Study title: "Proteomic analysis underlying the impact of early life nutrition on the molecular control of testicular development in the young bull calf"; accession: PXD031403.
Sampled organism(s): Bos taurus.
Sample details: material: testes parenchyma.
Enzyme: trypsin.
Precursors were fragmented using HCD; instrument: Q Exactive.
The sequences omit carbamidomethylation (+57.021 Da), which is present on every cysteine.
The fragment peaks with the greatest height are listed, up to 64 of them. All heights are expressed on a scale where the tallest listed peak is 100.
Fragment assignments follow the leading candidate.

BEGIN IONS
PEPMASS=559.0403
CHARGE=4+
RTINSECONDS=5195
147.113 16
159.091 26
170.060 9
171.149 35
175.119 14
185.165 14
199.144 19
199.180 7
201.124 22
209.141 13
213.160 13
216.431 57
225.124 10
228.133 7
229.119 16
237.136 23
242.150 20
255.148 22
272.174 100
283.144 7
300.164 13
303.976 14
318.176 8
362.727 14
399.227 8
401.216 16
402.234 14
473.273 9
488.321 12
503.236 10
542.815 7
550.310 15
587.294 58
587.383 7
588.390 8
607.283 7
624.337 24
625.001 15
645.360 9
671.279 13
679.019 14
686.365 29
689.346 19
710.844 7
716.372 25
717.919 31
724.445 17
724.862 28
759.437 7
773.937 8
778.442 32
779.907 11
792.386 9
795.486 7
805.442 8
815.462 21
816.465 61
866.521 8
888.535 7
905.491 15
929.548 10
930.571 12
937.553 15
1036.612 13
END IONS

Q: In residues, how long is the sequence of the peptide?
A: 19 residues long.

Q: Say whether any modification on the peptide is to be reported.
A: No.

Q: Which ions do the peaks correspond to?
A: 175.12 y1, 272.17 y2, 401.22 y3, 587.29 y4, 686.37 y5, 237.14 b2, 778.44 b7, 689.35 b12++, 724.86 b13++, 255.15 y2-NH3, 209.14 a2, 671.28 internal PHSYDA, 159.09 imm. W

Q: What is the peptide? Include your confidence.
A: HVTVLLDPHSYDAVVWEPR
Probability: 0.99
Probable second peptide in the scan: LQAVEVVITHLAPGTK, charge 3, m/z 559.33; its peaks: 147.11 y1, 242.15 b2, 402.23 y4, 473.27 y5, 937.55 y9, 1036.61 y10